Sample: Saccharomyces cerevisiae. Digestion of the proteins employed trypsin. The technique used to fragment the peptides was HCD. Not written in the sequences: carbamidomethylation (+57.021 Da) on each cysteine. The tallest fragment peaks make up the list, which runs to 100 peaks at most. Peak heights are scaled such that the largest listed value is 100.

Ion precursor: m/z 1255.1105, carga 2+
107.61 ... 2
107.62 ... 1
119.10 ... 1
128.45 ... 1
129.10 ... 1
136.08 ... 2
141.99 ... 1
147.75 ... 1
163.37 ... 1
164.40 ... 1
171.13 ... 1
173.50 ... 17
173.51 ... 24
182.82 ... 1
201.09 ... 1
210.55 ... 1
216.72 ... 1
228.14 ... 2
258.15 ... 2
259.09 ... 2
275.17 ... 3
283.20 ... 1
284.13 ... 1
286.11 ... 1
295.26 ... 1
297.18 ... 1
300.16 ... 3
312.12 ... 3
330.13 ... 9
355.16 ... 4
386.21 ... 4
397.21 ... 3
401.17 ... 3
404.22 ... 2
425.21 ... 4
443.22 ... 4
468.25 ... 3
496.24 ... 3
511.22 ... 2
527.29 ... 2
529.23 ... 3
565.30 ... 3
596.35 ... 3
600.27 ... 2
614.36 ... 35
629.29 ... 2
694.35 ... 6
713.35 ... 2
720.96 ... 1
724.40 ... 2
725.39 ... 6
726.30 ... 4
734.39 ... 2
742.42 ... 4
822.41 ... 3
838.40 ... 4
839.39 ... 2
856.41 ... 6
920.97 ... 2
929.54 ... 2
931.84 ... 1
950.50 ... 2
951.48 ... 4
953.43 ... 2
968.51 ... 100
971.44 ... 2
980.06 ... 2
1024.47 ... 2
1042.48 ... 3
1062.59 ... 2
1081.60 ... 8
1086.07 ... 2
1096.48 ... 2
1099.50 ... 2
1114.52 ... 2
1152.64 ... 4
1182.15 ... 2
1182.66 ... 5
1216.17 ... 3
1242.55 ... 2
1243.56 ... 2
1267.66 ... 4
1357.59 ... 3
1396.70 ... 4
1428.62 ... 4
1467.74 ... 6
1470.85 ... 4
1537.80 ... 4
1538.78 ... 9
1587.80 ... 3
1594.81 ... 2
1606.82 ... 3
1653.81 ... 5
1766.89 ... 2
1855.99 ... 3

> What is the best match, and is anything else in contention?
EEAIADNLDAAEDAIPEQPLEQK
Certainty: 99%

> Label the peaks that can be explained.
y8 968.51; y5 614.36; y14 1538.78; b3 330.13; y9 1081.60; y13 1467.74; int PEQPLE 694.35; y6-NH3 725.39; b8 856.41; y15 1653.81; y12 1396.70; b4 443.22; b14 1428.62; y8-NH3 951.48; y10 1152.64; b4-H2O 425.21; b8-H2O 838.40; int PEQ 355.16; b7-NH3 726.30; y6 742.42; y11 1267.66; y3-H2O 386.21; b13 1357.59; b10 1042.48; int IPEQ 468.25; int DAIP 397.21; int PEQPL 565.30; int IAD 300.16; b3-H2O 312.12; y5-H2O 596.35; y2 275.17; b5-H2O 496.24; y6-H2O 724.40; b8-NH3 839.39; b2 259.09; y8-H2O 950.50; b10-H2O 1024.47; y3 404.22; b6 629.29; y16 1766.89; b9 971.44; b12 isotope 1243.56; b9-H2O 953.43; b11-NH3 1096.48; y2-NH3 258.15; b12 1242.55; int NL 228.14; y1-H2O 129.10; int EA 201.09

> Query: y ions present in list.
y2, y3, y5, y6, y8, y9, y10, y11, y12, y13, y14, y15 and y16.

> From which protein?
Multifunctional protein URA2 (URA2, P07259), residues 1860 to 1882.

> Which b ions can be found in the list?
b2, b3, b4, b6, b8, b9, b10, b12, b13 and b14.

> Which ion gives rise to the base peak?
The ion observed at m/z 968.51 is y8. It represents the last 8 residues (PEQPLEQK), charge 1+.